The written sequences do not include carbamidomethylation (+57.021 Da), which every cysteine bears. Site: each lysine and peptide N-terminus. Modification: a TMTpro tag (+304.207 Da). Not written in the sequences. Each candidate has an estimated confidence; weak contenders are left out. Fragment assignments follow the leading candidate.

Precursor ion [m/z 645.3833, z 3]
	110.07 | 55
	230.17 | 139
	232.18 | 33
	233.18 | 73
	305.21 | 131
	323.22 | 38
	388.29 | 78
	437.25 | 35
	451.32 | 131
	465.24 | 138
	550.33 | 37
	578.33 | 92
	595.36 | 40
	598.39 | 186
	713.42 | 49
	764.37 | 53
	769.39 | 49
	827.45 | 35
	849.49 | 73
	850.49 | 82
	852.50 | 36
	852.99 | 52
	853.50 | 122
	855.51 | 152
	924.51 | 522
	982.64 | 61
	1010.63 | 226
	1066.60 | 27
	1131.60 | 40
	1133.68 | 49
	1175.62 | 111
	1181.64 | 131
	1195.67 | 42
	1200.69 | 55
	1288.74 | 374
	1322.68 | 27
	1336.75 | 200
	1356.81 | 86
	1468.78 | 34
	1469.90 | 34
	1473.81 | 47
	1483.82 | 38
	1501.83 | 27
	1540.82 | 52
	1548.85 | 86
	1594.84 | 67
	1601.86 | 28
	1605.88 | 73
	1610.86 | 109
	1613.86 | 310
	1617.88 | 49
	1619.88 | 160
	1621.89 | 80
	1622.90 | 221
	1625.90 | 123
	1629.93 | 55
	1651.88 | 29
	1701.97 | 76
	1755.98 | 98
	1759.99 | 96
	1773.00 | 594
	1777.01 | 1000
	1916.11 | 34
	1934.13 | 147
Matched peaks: y1 451.32, y2 598.39, y3 713.42, y4 827.45, y5 924.51, y6 1356.81, y7 1469.90, b1 465.24, b2 578.33, b3 1010.63, b6 1336.75, b7 1483.82, a1 437.25, a2 550.33, a3 982.64, precursor 1934.13, cleaved tag 305.21
Best match: CIKPNDFK
Est. probability: 0.99
Close rivals: none
Modified residues: only the fixed ones
Formula: C69[13C]21H147N15[15N]6O22S
Monoisotopic mass: 1933.1277 Da
Mass error: +0.2 ppm
Intensity explained: 29%
Cleavages seen: 7 of 7
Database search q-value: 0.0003
From protein: Unconventional myosin-Va (Myo5a, Q9QYF3)
Position in protein: 660-667
Species: Rattus norvegicus
Residues whose order the peaks leave open: none

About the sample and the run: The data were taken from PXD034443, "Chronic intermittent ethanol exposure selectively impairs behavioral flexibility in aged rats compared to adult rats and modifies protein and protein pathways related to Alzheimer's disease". Sample: Rattus norvegicus. The sample: material: hippocampus; time: young adult (8 weeks old at start); tmt mix: ethanol gavage and water gavage rats; fraction: 15. The digesting enzyme was trypsin. Data acquired on Q Exactive HF.